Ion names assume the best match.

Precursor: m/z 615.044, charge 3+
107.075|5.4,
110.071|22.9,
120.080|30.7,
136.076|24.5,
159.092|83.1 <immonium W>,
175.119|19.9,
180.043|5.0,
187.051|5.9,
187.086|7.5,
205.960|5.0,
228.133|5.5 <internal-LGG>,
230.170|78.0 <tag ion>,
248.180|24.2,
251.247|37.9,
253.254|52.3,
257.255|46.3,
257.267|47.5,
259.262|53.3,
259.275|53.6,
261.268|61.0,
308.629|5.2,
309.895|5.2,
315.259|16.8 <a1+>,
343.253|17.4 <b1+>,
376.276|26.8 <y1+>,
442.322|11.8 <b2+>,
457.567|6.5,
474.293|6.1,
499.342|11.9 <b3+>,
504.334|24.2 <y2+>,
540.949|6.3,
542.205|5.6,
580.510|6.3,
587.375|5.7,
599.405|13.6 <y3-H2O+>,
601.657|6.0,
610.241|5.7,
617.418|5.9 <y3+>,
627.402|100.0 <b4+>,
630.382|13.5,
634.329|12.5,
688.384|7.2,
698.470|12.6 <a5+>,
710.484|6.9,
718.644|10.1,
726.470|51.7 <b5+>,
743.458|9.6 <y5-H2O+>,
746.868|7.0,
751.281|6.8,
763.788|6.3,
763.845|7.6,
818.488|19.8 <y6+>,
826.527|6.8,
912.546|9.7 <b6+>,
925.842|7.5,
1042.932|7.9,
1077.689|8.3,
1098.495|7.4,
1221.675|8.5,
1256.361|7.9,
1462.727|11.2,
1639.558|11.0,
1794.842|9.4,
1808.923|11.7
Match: [TMT6plex]-LVGQVWLGGSIQK[TMT6plex], secure
Modifications: a TMT 6/10/11-plex tag on the N-terminus and a TMT 6/10/11-plex tag on K13
Calculated mass: 1842.1133 Da
Species: Mytilus galloprovincialis
Neutral mass: 1842.110 Da

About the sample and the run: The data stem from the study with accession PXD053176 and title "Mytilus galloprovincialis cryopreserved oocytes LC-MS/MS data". organism=Mytilus galloprovincialis. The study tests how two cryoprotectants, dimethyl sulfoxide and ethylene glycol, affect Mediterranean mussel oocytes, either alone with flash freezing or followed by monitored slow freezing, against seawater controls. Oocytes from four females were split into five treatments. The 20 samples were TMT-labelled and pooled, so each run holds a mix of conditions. Recorded for this sample: material: oocytes; multiplexed conditions: seawater control, DMSO 1.5 M, ethylene glycol 1.5 M, each cryoprotectant with flash freezing or monitored slow freezing; fraction: 8. Proteins were proteolysed with trypsin. Measured on LTQ Orbitrap Elite.